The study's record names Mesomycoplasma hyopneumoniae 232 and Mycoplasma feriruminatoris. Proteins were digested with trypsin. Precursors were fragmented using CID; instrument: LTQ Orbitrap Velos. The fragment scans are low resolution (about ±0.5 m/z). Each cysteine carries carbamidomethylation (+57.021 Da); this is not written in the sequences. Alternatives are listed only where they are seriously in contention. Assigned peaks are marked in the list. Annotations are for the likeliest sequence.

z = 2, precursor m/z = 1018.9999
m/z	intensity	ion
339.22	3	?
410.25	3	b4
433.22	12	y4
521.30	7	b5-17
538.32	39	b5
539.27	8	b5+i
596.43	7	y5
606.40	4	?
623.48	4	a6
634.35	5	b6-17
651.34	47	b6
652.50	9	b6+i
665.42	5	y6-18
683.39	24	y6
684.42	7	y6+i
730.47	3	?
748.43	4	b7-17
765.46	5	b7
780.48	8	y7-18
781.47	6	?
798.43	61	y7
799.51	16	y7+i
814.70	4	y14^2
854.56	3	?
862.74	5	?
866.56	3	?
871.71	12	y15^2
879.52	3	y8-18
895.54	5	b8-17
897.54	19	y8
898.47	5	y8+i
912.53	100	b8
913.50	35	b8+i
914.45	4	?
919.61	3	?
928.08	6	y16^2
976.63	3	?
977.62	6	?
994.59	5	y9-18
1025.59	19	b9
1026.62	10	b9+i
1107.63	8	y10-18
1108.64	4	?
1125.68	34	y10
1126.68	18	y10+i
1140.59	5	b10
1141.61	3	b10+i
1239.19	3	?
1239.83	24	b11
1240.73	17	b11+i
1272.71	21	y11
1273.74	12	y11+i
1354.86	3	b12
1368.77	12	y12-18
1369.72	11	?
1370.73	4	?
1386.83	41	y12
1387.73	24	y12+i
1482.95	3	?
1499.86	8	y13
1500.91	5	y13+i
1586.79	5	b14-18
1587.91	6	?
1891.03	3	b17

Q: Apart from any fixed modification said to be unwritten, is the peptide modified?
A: Yes. Mods: cyclisation to pyroglutamate on the N-terminus.

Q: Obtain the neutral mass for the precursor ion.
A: By the relation M = (m/z − 1.00728) × 2, M is 2035.985 Da.

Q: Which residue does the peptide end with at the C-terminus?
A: Lysine (K)

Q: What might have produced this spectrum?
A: (pyro)-QALNQINFIDVDSYGQTK [confident]

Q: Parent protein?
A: Thioredoxin reductase (trxB, Q601C1, Mesomycoplasma hyopneumoniae), residues 251 to 268.

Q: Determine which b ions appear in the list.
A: b4, b5, b6, b7, b8, b9, b10, b11, b12 and b17.